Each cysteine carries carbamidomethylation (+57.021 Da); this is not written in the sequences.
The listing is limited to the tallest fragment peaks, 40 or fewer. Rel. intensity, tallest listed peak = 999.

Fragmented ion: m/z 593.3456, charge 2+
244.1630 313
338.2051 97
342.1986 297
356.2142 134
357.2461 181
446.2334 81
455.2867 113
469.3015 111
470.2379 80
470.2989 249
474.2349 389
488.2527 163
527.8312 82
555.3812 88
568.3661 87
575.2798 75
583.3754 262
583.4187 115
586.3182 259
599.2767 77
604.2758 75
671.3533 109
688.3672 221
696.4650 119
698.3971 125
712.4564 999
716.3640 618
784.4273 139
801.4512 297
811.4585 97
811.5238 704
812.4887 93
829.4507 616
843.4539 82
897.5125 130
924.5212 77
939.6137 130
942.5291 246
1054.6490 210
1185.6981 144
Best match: MDKVELLLPK
Match probability: 99%
Mods: none
Formula: C54H96N12O15S
Calculated monoisotopic mass: 1184.6839 Da
Share of listed intensity explained: 70%
Bond coverage: 8 of 9
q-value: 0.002
Protein match: Mitochondrial pyruvate carrier 2 (Mpc2, Q9D023)
Position in protein: 17-26
Organism: Mus musculus
Termini: one end was not made by the enzyme
Order not shown by the fragments: P9-K10
Ions assigned:
244.1630 313 y2
338.2051 97 internal ELL-H2O
342.1986 297 internal VEL
356.2142 134 internal ELL
357.2461 181 y3
446.2334 81 ?
455.2867 113 internal VELL
469.3015 111 internal ELLL
470.2379 80 ?
470.2989 249 ?
474.2349 389 b4
488.2527 163 ?
527.8312 82 y9++
555.3812 88 ?
568.3661 87 ?
575.2798 75 ?
583.3754 262 ?
583.4187 115 y5
586.3182 259 ?
599.2767 77 ?
604.2758 75 ?
671.3533 109 ?
688.3672 221 a6
696.4650 119 ?
698.3971 125 ?
712.4564 999 y6
716.3640 618 b6
784.4273 139 ?
801.4512 297 a7
811.4585 97 ?
811.5238 704 y7
812.4887 93 ?
829.4507 616 b7
843.4539 82 ?
897.5125 130 ?
924.5212 77 b8-H2O
939.6137 130 y8
942.5291 246 b8
1054.6490 210 y9
1185.6981 144 ?

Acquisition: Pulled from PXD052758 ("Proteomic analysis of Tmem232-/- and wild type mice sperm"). Material from Mus musculus was analysed. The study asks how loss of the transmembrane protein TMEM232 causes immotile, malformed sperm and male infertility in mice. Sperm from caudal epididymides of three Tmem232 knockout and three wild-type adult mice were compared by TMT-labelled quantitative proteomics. Experimental condition: material: sperm from caudal epididymis; time: 8 weeks old; multiplexed genotypes: Tmem232 knockout and wild type. Enzyme: trypsin. Acquired on timsTOF Pro. Multiply charged fragments may be listed at their singly charged m/z, since the data were charge-deconvoluted.